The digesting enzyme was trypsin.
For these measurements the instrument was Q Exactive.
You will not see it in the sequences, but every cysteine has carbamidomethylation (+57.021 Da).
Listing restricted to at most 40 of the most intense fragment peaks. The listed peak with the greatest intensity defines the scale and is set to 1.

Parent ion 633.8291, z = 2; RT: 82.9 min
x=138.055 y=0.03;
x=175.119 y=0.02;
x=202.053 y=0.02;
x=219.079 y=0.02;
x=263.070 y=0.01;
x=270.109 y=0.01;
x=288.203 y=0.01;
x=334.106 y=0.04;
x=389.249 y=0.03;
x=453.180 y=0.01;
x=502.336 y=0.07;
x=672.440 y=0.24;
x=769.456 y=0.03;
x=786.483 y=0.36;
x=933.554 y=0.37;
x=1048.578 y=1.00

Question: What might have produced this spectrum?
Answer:
1. AM(ox)DFNGILTIR, 99%

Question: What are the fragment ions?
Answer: 175.119 = y1, 219.079 = b2, 263.070 = internal M(ox)D, 270.109 = b3-64, 288.203 = y2, 334.106 = b3, 389.249 = y3, 502.336 = y4, 672.440 = y6, 769.456 = y7-17, 786.483 = y7, 933.554 = y8, 1048.578 = y9

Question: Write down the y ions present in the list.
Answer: y1, y2, y3, y4, y6, y7, y8 and y9.

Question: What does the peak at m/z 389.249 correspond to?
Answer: The peak at m/z 389.249 belongs to y3, i.e. the last 3 residues (TIR), charge 1+.